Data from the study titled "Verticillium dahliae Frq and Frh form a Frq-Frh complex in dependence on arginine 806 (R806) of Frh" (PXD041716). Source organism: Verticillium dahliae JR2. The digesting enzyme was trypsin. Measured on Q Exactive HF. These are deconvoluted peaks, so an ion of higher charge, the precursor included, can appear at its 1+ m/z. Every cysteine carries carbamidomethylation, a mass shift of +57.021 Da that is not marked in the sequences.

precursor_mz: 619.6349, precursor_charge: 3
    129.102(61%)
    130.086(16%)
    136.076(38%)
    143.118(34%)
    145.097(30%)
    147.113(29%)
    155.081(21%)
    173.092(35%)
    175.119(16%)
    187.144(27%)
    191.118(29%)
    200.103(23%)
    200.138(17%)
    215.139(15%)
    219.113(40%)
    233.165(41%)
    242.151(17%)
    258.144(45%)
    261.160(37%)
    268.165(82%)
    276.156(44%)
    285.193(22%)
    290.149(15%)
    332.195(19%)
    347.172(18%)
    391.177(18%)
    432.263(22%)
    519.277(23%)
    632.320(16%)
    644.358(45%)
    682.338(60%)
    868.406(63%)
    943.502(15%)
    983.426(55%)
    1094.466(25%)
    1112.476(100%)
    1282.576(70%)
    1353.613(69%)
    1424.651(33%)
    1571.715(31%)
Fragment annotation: {"147.113": "y1", "276.156": "y2", "391.177": "y3", "519.277": "y4", "682.338": "y5", "868.406": "y7", "983.426": "y8", "1112.476": "y9", "1282.576": "y11", "1353.613": "y12", "1424.651": "y13", "1571.715": "y14", "173.092": "b2", "129.102": "y1-H2O", "130.086": "y1-NH3", "258.144": "y2-H2O", "1094.466": "y9-H2O", "155.081": "b2-H2O", "268.165": "b3-H2O", "145.097": "a2", "187.144": "int(TI-CO)", "191.118": "int(FA-CO)", "200.103": "int(AAG)", "215.139": "int(TI)", "219.113": "int(FA)", "233.165": "int(IF-CO)", "242.151": "int(AGI)", "261.160": "int(IF)", "290.149": "int(FAA)", "332.195": "int(IFA)", "347.172": "int(FAAG)", "136.076": "imm(Y)"}
Sequence: ATIFAAGIEDGEYKDEK - 99%
Elemental formula: C82H125N19O30
Error: -0.6 ppm
Intensity explained: 87%
Bond coverage: 13 of 16
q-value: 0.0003
Protein match: HNRNP arginine N-methyltransferase (BJF96_g2242, A0A444S8E5)
Species: Verticillium dahliae
Observed mass: 1855.883 Da